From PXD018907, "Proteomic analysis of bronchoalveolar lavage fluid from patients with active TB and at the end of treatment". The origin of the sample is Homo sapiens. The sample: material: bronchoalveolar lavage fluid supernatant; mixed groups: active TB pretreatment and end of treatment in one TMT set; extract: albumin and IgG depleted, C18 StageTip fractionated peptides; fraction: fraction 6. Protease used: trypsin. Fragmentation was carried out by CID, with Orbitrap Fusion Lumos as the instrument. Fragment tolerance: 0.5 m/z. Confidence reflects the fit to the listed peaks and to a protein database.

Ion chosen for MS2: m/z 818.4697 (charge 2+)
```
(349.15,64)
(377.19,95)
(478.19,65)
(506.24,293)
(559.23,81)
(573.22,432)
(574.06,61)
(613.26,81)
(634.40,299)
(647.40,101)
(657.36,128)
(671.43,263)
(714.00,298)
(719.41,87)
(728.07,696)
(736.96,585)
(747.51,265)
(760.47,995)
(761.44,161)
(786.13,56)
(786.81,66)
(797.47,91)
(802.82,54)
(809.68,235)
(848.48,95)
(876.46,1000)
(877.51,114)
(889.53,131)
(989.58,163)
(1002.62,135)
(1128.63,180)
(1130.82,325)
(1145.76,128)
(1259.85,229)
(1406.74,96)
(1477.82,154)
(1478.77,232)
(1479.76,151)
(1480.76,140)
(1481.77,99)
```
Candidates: {"[TMT6plex]-FEQLELRPVLY": 0.99}
Mods: a TMT 6/10/11-plex tag on the N-terminus; Molecular formula: C75[13C]4H123N16[15N]O20; Theoretical neutral mass: 1634.9235 Da; Share of listed intensity explained: 73%; Bonds covered: 9 of 10; Observed mass: 1634.925 Da; Termini: one end was not made by the enzyme
Fragment matches: 349.15 [a1] | 377.19 [b1] | 478.19 [a2] | 506.24 [b2] | 573.22 [b7++] | 634.40 [b3] | 647.40 [y5] | 671.43 [b9++] | 719.41 [a4] | 728.07 [b10++] | 747.51 [b4] | 760.47 [y6] | 761.44 [y6 isotope] | 809.68 [p-H2O++] | 848.48 [a5] | 876.46 [b5] | 877.51 [b5 isotope] | 889.53 [y7] | 989.58 [b6] | 1002.62 [y8] | 1128.63 [b7-NH3] | 1130.82 [y9] | 1145.76 [b7] | 1259.85 [y10]